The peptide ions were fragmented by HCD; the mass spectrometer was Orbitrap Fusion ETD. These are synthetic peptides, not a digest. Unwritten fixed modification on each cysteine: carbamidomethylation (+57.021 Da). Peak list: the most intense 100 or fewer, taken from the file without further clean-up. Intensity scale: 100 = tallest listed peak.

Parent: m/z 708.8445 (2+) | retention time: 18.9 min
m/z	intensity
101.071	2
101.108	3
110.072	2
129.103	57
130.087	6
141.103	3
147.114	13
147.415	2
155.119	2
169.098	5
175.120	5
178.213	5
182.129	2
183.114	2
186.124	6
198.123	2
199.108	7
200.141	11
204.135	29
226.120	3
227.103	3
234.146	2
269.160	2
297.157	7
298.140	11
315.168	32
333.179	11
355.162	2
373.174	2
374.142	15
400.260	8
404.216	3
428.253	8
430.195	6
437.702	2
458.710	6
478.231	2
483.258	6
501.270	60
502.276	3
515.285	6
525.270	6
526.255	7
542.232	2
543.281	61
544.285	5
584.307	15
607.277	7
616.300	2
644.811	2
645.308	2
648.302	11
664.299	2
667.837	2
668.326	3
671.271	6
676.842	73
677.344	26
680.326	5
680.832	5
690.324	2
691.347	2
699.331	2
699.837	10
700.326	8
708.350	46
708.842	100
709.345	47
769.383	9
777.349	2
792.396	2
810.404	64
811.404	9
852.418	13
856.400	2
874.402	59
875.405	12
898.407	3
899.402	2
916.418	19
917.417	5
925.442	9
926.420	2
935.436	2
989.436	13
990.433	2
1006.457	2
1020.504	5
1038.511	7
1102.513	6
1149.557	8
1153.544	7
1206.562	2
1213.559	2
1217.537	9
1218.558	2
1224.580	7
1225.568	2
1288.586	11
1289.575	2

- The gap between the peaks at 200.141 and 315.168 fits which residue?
  Gap: 115.027 | Match: aspartate (D) | Residue mass: 115.027

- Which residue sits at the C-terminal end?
  K, lysine.

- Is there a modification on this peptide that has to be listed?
  Yes, the following: oxidation on M8.

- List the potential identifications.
  KADLDPEM(ox)PAEGK
Assignment confidence: firm
Other possibilities: none close

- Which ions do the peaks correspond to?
  101.108 = a1 | 129.103 = y1-H2O | 130.087 = y1-NH3 | 141.103 = internal-PA-CO | 147.114 = y1 | 169.098 = internal-PA | 182.129 = b2-H2O | 183.114 = b2-NH3 | 186.124 = y2-H2O | 199.108 = internal-PE-CO | 200.141 = b2 | 204.135 = y2 | 227.103 = internal-PE | 297.157 = b3-H2O | 298.140 = b3-NH3 | 315.168 = b3 | 333.179 = y3 | 355.162 = internal-PAEG | 374.142 = internal-PEM(ox) | 400.260 = a4 | 404.216 = y4 | 428.253 = b4 | 437.702 = y8^2 | 458.710 = b8^2 | 483.258 = y5-H2O | 501.270 = y5 | 502.276 = y5 iso1 | 515.285 = a5 | 525.270 = b5-H2O | 526.255 = b5-NH3 | 542.232 = internal-PEM(ox)PA | 543.281 = b5 | 544.285 = b5 iso1 | 584.307 = y6-CH4SO | 607.277 = b11^2 | 648.302 = y6 | 671.271 = internal-PEM(ox)PAE | 676.842 = parent-CH4SO^2 | 677.344 = parent-CH4SO^2 iso1 | 699.837 = parent-H2O^2 | 700.326 = parent-NH3^2 | 708.842 = parent^2 | 709.345 = parent^2 iso1 | 769.383 = b7 | 777.349 = y7 | 810.404 = y8-CH4SO | 811.404 = y8-CH4SO iso1 | 852.418 = b8-CH4SO | 856.400 = y8-H2O | 874.402 = y8 | 875.405 = y8 iso1 | 898.407 = b8-H2O | 899.402 = b8-H2O iso1 | 916.418 = b8 | 917.417 = b8 iso1 | 925.442 = y9-CH4SO | 989.436 = y9 | 990.433 = y9 iso1 | 1020.504 = b10-CH4SO | 1038.511 = y10-CH4SO | 1102.513 = y10 | 1149.557 = b11-CH4SO | 1153.544 = y11-CH4SO | 1206.562 = b12-CH4SO | 1213.559 = b11 | 1217.537 = y11 | 1218.558 = y11 iso1 | 1224.580 = y12-CH4SO | 1225.568 = y12-CH4SO iso1 | 1288.586 = y12 | 1289.575 = y12 iso1

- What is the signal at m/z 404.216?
  Ion y4 is the peak at m/z 404.216: the last 4 residues (AEGK), charge 1+.

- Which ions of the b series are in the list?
  b2, b3, b4, b5, b7, b8 and b11.

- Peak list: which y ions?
  y1, y2, y3, y4, y5, y6, y7, y8, y9, y10, y11 and y12.

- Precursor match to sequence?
  The calculated m/z is 708.8374, so the error is +10.0 ppm.